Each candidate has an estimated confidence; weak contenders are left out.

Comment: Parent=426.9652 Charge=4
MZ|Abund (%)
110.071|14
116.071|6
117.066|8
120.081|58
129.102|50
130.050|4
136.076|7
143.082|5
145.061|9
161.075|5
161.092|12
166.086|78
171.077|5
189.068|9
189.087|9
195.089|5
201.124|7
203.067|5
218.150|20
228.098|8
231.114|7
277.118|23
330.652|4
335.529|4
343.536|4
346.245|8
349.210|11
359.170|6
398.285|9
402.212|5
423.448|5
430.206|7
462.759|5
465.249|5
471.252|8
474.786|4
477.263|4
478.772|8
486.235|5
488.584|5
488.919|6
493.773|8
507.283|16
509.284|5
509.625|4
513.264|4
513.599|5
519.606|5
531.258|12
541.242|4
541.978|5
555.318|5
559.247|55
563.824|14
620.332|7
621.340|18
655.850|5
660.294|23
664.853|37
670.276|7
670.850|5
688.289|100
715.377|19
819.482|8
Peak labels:
218.15  y2
346.25  y3
819.48  y7
478.77  y8^2+
507.28  y9^2+
563.82  y10^2+
621.34  y11^2+
664.85  y12^2+
715.38  y13^2+
189.07  b2
201.12  y2-NH3
655.85  y12-H2O^2+
161.08  a2
110.07  imm H
Matches: {"MGSTSDLGHCEKIKKA": "secure"}
Mods: none
Elemental formula: C70H121N21O24S2
Precursor error: -1.0 ppm
Share of listed intensity explained: 22%
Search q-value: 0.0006
Taxon: Homo sapiens
Precursor neutral mass: 1703.832 Da

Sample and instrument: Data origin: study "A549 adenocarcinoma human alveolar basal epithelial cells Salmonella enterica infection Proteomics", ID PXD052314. The study covers Escherichia coli and Homo sapiens. Sample conditions: strain: A549; material: cells. Measurement was carried out with no protease digestion. Instrument = Orbitrap Exploris 480; fragmentation = HCD.